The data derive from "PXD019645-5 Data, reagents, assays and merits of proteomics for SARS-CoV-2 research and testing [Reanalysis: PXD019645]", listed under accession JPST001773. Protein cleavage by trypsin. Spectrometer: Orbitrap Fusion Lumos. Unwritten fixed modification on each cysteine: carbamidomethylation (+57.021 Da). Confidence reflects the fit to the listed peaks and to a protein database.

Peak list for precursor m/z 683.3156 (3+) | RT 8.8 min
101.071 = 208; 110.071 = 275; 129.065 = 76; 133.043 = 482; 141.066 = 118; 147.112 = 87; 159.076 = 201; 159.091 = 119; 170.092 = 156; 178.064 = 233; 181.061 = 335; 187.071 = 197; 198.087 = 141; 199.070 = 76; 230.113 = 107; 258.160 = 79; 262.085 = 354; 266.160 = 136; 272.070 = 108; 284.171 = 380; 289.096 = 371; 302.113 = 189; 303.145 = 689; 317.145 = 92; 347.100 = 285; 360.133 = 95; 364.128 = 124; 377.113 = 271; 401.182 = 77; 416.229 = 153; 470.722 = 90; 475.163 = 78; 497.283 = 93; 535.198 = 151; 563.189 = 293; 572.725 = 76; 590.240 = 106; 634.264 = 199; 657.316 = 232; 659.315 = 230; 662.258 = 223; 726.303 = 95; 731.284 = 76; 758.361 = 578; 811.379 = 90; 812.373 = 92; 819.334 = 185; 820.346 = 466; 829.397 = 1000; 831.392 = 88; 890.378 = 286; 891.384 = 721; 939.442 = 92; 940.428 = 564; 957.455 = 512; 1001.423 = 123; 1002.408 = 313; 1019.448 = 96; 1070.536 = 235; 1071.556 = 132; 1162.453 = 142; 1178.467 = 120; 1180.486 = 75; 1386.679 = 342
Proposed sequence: NM(+15.99)DWVSTQLQATCNVHK [high]
Mods: oxidation on M2; Chemical formula: C85H134N26O29S2; Calculated mass: 2046.9251 Da; Precursor error: -0.1 ppm; Cleavages seen: 12 of 16; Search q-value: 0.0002; Residues the ladder does not order: N1-M2, S6-Q8, N14-V15
Marked peaks: 101.07 (immonium Q) | 110.07 (immonium H) | 133.04 (immonium C(cam)) | 147.11 (y1) | 159.09 (immonium W) | 198.09 (b2-CH4SO) | 230.11 (TQ internal) | 262.09 (b2) | 266.16 (y2-H2O) | 284.17 (y2) | 302.11 (DW internal) | 317.15 (STQ internal) | 377.11 (b3) | 401.18 (DWV internal) | 470.72 (y8-NH3++) | 497.28 (y4) | 535.20 (a4) | 563.19 (b4) | 634.26 (a5) | 657.32 (y5) | 662.26 (b5) | 731.28 (b6-H2O) | 758.36 (y6) | 811.38 (y7-H2O) | 812.37 (y7-NH3) | 829.40 (y7) | 939.44 (y8-H2O) | 940.43 (y8-NH3) | 957.46 (y8) | 1070.54 (y9) | 1386.68 (y12)